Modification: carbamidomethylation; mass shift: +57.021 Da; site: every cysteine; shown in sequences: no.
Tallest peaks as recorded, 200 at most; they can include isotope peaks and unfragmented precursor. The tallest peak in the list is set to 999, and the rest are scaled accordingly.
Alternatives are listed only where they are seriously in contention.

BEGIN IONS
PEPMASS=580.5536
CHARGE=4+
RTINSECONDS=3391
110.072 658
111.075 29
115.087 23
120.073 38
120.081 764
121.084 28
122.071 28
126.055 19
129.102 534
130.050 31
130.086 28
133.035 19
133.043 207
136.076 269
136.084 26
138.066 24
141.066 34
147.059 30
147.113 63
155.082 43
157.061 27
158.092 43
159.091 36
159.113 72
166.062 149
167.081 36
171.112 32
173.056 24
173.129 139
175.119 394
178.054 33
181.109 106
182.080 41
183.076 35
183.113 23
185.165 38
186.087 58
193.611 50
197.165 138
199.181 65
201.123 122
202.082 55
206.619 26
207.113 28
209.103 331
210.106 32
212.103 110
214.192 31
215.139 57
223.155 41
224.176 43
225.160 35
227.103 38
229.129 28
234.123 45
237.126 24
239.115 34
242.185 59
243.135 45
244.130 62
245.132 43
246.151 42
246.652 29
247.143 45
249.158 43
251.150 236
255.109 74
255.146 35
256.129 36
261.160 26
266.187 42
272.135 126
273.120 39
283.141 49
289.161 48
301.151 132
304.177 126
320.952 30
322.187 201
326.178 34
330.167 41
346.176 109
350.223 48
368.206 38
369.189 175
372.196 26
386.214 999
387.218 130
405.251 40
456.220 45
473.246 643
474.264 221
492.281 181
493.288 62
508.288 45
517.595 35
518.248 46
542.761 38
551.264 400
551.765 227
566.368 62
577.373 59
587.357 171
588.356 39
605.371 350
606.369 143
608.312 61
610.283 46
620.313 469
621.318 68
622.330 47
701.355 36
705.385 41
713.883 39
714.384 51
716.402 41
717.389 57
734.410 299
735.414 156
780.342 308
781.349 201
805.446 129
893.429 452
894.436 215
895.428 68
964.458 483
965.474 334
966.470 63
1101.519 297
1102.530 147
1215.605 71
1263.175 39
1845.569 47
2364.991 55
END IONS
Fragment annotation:
mz,ion
175.12,y1 +R
289.16,y2 +N
386.21,y3 +P
193.61,y3²⁺
473.25,y4 +S
237.13,y4²⁺
620.31,y5 +F
780.34,y6 +C
893.43,y7 +L
964.46,y8 +A
1101.52,y9 +H
551.26,y9²⁺
242.19,b2 +KL
405.25,b3 +Y
492.28,b4 +S
605.37,b5 +L
734.41,b6 +E
805.45,b7 +A
713.88,b13²⁺
158.09,y1-NH3
272.14,y2-NH3
368.21,y3-H2O
369.19,y3-NH3
456.22,y4-NH3
542.76,y9-NH3²⁺
224.18,b2-H2O
225.16,b2-NH3
474.26,b4-H2O
587.36,b5-H2O
716.40,b6-H2O
717.39,b6-NH3
705.39,b13-NH3²⁺
214.19,a2
577.37,a5
173.13,SL-CO internal
181.11,HA-CO internal
183.11,SL-H2O internal
186.09,AN internal
201.12,SL internal
202.08,NS internal
209.10,HA internal
212.10,PN internal
215.14,LE-CO internal
223.16,IH-CO internal
243.14,LE internal
251.15,IH internal
255.11,ANS-H2O internal
273.12,ANS internal
283.14,NSV-H2O internal
301.15,NSV internal
322.19,IHA internal
330.17,SLE internal
110.07,Imm-H
120.08,Imm-F
133.04,Imm-C(cam)
136.08,Imm-Y
111.08,Imm-H M+1
121.08,Imm-F M+1
210.11,HA internal M+1
387.22,y3 M+1
493.29,b4 M+1
551.77,y9²⁺ M+1
588.36,b5-H2O M+1
606.37,b5 M+1
621.32,y5 M+1
714.38,b13²⁺ M+1
735.41,b6 M+1
781.35,y6 M+1
894.44,y7 M+1
1102.53,y9 M+1
Proposed peptide: KLYSLEANSVIHALCFSPNR - confident
Modified residues: only the fixed ones
Formula: C103H163N29O30S
Calculated monoisotopic mass: 2318.1841 Da
Precursor error: +0.5 ppm
Protein match: Small ribosomal subunit protein RACK1z (RACK1A, O24456)
Organism: Arabidopsis thaliana
Residues whose order the peaks leave open: K1-L2, N8-I11

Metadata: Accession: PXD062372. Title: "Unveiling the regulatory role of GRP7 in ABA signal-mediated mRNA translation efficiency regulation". Source organism: Arabidopsis thaliana. Digestion of the proteins employed trypsin. The spectra were recorded with HCD fragmentation.